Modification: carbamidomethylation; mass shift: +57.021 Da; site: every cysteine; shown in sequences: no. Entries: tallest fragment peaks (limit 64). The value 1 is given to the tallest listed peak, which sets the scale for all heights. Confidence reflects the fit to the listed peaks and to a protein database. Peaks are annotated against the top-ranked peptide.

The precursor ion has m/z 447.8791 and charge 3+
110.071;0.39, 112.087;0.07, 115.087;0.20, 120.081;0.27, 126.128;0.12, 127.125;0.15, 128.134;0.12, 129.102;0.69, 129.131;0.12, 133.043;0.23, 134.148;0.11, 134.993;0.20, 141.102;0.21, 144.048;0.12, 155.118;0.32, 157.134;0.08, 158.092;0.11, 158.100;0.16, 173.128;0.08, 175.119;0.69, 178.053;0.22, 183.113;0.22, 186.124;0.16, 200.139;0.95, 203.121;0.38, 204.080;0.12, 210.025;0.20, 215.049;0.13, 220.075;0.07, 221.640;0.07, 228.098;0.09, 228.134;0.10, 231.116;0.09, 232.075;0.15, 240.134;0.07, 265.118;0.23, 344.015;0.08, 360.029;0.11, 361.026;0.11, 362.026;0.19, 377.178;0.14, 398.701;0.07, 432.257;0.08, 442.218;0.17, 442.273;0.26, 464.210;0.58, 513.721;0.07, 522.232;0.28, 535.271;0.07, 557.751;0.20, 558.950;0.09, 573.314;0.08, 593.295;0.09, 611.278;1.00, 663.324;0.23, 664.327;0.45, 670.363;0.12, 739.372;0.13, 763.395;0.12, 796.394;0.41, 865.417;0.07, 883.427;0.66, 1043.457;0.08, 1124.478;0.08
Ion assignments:
- R-NH3 immonium, 112.087
- F immonium, 120.081
- C(cam) immonium, 133.043
- y1-NH3, 158.092
- y1, 175.119
- internal GK, 186.124
- a2, 200.139
- internal AC-CO, 204.080
- b2, 228.134
- internal AC, 232.075
- y3, 377.178
- y7++, 398.701
- y8++, 442.218
- y4, 464.210
- y9-NH3++, 513.721
- y9++, 522.232
- y10++, 557.751
- y5, 611.278
- y6, 739.372
- y7, 796.394
- y8-H2O, 865.417
- y8, 883.427
- y9, 1043.457
Top hit: NIACSGKFSSDR
How sure: 99%
Alternatives: nothing close
Modifications: only the fixed ones
Formula: C54H88N18O20S
Calculated mass: 1340.6143 Da
Mass error: +0.9 ppm
Explained intensity: 49%
Backbone bonds with an ion: 9 of 11
Protein: Glycogen phosphorylase, brain form (Pygb, Q8CI94)
Position in protein: 805-816
Species: Mus musculus
Measured neutral mass: 1340.615 Da

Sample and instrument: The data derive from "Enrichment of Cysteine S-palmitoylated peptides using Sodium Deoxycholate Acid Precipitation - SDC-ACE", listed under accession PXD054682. The study's record names Acyrthosiphon pisum and Mus musculus. Recorded for this sample: material: tissue membrane protein fraction (pooled TMT mix of six tissues); tmt channels: kidney, heart, brain, liver, brown adipose tissue, white adipose tissue (2 replicates each), tissue mixture; extract: SDC-ACE enriched de-palmitoylated peptides; method: TMTpro labelling, high pH RP fractionation, Orbitrap Exploris 480, HCD; fraction: high pH fraction 02. Protein cleavage by trypsin. Tandem mass spectra were obtained by HCD.